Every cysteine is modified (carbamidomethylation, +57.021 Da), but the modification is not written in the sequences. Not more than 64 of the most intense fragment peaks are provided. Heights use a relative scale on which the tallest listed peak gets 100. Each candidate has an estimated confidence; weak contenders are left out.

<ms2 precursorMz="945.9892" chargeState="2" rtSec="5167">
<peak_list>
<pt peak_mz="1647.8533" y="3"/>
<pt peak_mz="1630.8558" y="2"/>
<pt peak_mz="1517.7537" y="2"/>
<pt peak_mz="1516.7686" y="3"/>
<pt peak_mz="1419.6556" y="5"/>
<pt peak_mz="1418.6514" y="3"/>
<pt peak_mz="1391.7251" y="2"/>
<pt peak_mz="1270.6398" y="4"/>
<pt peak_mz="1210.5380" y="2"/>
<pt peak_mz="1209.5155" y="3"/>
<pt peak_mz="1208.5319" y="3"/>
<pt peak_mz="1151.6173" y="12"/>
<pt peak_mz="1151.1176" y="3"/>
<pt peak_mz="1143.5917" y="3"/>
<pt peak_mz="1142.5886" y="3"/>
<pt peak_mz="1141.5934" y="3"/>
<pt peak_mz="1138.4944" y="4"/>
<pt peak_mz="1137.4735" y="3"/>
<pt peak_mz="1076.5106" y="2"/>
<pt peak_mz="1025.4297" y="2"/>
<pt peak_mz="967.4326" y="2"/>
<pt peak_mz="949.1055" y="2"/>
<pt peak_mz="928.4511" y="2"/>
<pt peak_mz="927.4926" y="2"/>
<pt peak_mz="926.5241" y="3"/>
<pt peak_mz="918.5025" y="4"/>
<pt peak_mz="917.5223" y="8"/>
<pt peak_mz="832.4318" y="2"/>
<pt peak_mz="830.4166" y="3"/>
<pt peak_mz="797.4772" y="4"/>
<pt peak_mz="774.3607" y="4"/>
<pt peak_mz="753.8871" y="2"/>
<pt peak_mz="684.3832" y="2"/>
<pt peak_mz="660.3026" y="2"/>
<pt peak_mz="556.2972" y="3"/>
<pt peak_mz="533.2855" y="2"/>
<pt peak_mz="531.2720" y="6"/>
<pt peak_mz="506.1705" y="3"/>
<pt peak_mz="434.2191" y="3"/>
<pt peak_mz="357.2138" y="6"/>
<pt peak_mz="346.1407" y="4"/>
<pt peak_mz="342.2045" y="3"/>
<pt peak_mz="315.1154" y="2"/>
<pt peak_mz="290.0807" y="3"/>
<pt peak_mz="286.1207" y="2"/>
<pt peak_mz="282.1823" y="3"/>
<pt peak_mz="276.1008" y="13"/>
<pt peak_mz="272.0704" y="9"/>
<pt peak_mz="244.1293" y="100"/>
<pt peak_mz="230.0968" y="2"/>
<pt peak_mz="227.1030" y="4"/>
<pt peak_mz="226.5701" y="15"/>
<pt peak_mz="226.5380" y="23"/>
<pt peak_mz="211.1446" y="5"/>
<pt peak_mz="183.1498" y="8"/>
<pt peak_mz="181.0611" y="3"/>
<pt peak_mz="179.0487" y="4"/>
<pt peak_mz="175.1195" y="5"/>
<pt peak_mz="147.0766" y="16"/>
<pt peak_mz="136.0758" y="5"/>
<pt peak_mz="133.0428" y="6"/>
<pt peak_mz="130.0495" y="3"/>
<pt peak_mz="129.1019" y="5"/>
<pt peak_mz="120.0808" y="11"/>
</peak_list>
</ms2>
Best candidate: LDLVDKLETNEYTLPQ
Conf.: 0.99
Modifications: none; Calculated mass: 1889.9622 Da; Matched intensity: 47%; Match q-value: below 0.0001; Taxon: Fervidobacterium pennivorans; Measured neutral mass: 1889.964 Da; Termini: one end was not made by the enzyme
Explained peaks: 130.0495 [y1-17], 136.0758 [immonium Y], 147.0766 [y1], 183.1498 [int. LP-28], 211.1446 [int. LP], 227.1030 [y2-17], 244.1293 [y2], 342.2045 [b3], 357.2138 [y3], 556.2972 [b5], 684.3832 [b6], 797.4772 [b7], 926.5241 [b8], 1141.5934 [b10], 1142.5886 [b10 iso1], 1143.5917 [b10 iso2], 1270.6398 [b11], 1516.7686 [b13-18], 1517.7537 [b13-17], 1647.8533 [b14]

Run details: Biological source: Fervidobacterium pennivorans DSM 9078. The peptides come from proteins digested with trypsin. Run on Orbitrap Exploris 480.